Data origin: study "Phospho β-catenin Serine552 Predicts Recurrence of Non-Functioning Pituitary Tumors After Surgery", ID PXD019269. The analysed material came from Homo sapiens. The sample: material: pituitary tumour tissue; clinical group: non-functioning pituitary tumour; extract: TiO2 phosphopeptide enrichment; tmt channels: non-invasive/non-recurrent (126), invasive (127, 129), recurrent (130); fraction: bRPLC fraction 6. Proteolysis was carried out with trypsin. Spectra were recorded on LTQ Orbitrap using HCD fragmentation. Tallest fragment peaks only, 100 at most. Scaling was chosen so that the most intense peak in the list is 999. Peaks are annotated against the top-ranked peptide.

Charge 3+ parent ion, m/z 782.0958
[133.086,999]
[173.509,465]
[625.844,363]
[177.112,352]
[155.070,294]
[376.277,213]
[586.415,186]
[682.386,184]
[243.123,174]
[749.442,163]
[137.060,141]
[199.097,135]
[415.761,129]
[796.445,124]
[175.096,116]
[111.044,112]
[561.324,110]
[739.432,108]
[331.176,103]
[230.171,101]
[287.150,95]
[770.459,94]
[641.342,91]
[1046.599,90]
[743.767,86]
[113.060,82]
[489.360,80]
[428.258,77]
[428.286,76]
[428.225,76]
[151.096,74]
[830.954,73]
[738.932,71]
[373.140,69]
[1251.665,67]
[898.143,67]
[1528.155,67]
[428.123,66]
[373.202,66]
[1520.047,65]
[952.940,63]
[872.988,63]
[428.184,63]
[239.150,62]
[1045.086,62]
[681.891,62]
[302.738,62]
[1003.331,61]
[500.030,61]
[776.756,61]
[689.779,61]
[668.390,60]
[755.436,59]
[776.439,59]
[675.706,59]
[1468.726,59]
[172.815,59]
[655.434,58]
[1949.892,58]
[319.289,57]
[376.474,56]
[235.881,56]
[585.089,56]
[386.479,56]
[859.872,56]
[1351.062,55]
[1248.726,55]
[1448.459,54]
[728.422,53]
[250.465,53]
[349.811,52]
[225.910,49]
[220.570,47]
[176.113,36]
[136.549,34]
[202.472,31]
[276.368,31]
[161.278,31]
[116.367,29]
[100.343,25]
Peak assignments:
* 625.844 = b6 2+
* 376.277 = y1
* 586.415 = y3
* 682.386 = b7 2+
* 749.442 = p-H3PO4 3+
* 415.761 = b3 2+
* 796.445 = b9 2+
* 561.324 = b5 2+
* 739.432 = b8 2+ M+1
* 230.171 = intact tag
* 770.459 = y5-H3PO4
* 489.360 = y2
* 830.954 = b10-H3PO4 2+
* 738.932 = b8 2+
* 655.434 = y4-H3PO4
Ranking:
1. [+229.1629]-K[+229.1629]QDYQEILDS[+79.9663]PIK[+229.1629] - 99%
Formula: C94[13C]12H174N20[15N]3O33P; Theoretical neutral mass: 2343.2696 Da; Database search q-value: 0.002; Species: Homo sapiens; Neutral mass: 2343.266 Da; Order not fixed by the main ion series: K1-D3, Y4-Q5